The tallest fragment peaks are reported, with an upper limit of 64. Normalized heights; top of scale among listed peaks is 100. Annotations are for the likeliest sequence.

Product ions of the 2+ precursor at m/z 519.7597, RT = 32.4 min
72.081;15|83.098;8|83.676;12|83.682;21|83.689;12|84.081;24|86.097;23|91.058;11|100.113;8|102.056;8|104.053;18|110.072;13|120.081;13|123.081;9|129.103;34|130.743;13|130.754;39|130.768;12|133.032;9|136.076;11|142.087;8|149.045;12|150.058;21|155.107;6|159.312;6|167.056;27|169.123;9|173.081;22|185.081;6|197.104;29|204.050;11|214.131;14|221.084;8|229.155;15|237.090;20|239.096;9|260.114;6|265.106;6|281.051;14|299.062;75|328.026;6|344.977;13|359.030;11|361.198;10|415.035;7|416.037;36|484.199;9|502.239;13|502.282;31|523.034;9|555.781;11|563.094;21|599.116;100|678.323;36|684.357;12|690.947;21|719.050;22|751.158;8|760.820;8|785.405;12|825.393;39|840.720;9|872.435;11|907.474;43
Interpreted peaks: 150.058 is y1, 237.090 is y2, 678.323 is y6, 825.393 is y7, 214.131 is b2, 361.198 is b3, 197.104 is b2-NH3, 684.357 is b6-NH3, 785.405 is b7-NH3, 872.435 is b8-NH3, 104.053 is M immonium, 120.081 is F immonium
Top hit: GRFPRSTSM [secure]
PTMs: none
Elemental formula: C43H71N15O13S
Theoretical neutral mass: 1037.5076 Da
Precursor error: -2.7 ppm
Explained intensity: 21%
Backbone bonds with an ion: 4 of 8
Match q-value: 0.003
Species: Homo sapiens
Neutral mass: 1037.505 Da
Order taken from the database: G1-R2, P4-T7

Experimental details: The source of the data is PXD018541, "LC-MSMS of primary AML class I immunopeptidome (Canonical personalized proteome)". The sample analysed here came from Homo sapiens. No protease was used to prepare these peptides. Run on Q Exactive HF.